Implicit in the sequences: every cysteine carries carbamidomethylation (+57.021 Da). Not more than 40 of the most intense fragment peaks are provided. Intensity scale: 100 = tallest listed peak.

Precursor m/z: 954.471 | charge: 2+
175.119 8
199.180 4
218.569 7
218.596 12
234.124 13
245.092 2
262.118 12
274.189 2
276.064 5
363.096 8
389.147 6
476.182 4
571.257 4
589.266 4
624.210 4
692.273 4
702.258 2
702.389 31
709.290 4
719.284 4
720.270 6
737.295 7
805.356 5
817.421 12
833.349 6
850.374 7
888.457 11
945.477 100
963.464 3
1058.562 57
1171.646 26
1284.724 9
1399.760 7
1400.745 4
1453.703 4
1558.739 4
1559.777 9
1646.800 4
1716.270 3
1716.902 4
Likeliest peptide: NFSCDLLIGADGANSVVR - near certain, 99%
Modified residues: only the fixed ones; Molecular formula: C80H130N24O28S; Calculated mass: 1906.9207 Da; Stretches of unproven order: N1-F2, G12-V16
Peak labels: 175.119 y1; 234.124 a2; 245.092 b2-NH3; 262.118 b2; 274.189 y2; 276.064 internal CD; 363.096 internal SCD; 389.147 internal CDL; 476.182 internal SCDL; 624.210 b5; 702.389 y7; 719.284 b6-H2O; 720.270 b6-NH3; 737.295 b6; 817.421 y8; 833.349 b7-NH3; 850.374 b7; 888.457 y9; 945.477 y10; 963.464 b8; 1058.562 y11; 1171.646 y12; 1284.724 y13; 1399.760 y14; 1559.777 y15

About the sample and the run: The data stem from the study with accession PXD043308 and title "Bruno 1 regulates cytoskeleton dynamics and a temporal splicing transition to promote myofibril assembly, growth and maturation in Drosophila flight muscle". The specimen is from Drosophila melanogaster. Protease used: trypsin. The measurements used Q Exactive HF as the mass spectrometer and HCD for fragmentation.